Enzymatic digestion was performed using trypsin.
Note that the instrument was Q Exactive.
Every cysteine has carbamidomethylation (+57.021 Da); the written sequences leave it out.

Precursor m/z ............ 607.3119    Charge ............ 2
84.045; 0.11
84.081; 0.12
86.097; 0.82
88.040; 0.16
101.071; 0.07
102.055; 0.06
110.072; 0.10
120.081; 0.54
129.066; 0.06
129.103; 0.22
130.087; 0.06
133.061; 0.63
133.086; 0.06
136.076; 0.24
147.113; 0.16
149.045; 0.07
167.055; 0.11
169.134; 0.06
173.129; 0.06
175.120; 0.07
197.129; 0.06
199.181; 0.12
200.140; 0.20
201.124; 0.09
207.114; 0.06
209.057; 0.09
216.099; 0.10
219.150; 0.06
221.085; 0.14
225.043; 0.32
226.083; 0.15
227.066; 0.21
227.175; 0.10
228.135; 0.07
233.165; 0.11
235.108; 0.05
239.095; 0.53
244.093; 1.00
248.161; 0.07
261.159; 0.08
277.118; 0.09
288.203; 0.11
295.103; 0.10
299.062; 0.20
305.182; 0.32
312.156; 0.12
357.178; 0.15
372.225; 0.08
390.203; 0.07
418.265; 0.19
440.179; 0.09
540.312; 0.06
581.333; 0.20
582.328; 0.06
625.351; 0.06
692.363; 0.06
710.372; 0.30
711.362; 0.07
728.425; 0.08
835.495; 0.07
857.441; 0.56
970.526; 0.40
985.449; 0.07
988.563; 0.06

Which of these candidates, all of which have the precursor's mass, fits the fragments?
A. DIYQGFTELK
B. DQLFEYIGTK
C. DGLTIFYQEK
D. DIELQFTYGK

Select B (DQLFEYIGTK).

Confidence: high, 99%
Fragment matches: immonium E-H2O at 84.045, immonium K-NH3 at 84.081, immonium L/I at 86.097, a1 at 88.040, immonium Q at 101.071, immonium E at 102.055, immonium F at 120.081, y1-H2O at 129.103, y1-NH3 at 130.087, immonium Y at 136.076, y1 at 147.113, a2 at 216.099, b2-H2O at 226.083, b2-NH3 at 227.066, int. LF-CO at 233.165, b2 at 244.093, y2 at 248.161, int. LF at 261.159, int. FE at 277.118, y3 at 305.182, b3 at 357.178, int. LFE at 390.203, y4 at 418.265, int. FEY at 440.179, y5 at 581.333, y6-H2O at 692.363, y6 at 710.372, y7 at 857.441, y8 at 970.526